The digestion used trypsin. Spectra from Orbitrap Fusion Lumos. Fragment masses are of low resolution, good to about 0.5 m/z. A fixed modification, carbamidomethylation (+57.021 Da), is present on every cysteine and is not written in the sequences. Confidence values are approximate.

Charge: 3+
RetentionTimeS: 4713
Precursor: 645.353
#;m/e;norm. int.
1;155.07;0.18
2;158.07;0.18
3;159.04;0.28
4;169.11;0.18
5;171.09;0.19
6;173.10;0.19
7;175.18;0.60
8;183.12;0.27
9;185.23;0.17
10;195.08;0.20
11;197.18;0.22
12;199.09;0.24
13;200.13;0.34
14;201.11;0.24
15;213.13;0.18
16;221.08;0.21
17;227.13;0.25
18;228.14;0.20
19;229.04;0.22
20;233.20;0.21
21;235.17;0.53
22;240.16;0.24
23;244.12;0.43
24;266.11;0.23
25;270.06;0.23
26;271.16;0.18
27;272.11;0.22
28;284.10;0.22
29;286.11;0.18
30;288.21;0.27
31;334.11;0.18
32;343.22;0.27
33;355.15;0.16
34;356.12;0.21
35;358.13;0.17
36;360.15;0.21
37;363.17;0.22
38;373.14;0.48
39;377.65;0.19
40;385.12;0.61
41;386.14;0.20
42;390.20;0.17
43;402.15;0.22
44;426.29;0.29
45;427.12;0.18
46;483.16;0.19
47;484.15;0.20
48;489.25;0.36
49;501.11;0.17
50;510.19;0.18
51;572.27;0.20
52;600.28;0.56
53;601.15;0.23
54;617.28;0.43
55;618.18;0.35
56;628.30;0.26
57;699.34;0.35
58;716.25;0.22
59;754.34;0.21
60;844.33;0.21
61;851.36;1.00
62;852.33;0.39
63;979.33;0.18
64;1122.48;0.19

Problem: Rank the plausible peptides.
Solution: KEDGAVVISALPHQVSGAR (0.99)

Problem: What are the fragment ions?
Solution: y1-NH3 (158.07); y1 (175.18); b2-H2O (240.16); y3-NH3 (286.11); b3-H2O (355.15); b3-NH3 (356.12); b3 (373.14); y7++ (377.65); y4 (390.20); a4 (402.15); y8++ (426.29); b5-H2O or y9++ (483.16); b5-NH3 (484.15); y5 (489.25); b5 (501.11); a6 (572.27); b6 (600.28); b6 isotope (601.15); y6 (617.28); b7 (699.34); y7 (754.34); y8 (851.36); y8 isotope (852.33); y11 (1122.48)

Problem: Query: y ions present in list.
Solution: y1, y4, y5, y6, y7, y8 and y11.

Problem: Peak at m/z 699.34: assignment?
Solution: m/z 699.34 is due to b7, that is, the first 7 residues (KEDGAVV), charge 1+.

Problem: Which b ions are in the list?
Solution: b3, b5, b6 and b7.